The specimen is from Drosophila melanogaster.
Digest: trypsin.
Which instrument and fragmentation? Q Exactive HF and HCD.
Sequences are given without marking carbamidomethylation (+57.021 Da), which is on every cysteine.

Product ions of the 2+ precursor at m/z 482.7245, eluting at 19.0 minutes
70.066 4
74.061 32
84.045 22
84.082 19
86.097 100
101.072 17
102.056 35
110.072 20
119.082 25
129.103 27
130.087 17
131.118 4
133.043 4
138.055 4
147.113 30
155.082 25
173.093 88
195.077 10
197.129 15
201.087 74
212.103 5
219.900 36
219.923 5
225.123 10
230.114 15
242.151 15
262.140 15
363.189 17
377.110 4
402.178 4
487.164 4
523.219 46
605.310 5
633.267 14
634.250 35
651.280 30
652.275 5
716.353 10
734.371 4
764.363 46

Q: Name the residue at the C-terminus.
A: Lysine, written K.

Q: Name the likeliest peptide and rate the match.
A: {"AEIQCTDK": "99%"}

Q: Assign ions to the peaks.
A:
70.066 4 unassigned
74.061 32 imm(T)
84.045 22 imm(E-H2O)
84.082 19 imm(K-NH3)
86.097 100 imm(L/I)
101.072 17 imm(Q)
102.056 35 imm(E)
110.072 20 unassigned
119.082 25 unassigned
129.103 27 y1-H2O
130.087 17 y1-NH3
131.118 4 unassigned
133.043 4 imm(C(cam))
138.055 4 unassigned
147.113 30 y1
155.082 25 unassigned
173.093 88 a2
195.077 10 unassigned
197.129 15 unassigned
201.087 74 b2
212.103 5 unassigned
219.900 36 unassigned
219.923 5 unassigned
225.123 10 unassigned
230.114 15 unassigned
242.151 15 IQ internal
262.140 15 y2
363.189 17 y3
377.110 4 unassigned
402.178 4 IQC internal
487.164 4 unassigned
523.219 46 y4
605.310 5 unassigned
633.267 14 y5-H2O
634.250 35 y5-NH3
651.280 30 y5
652.275 5 unassigned
716.353 10 unassigned
734.371 4 unassigned
764.363 46 y6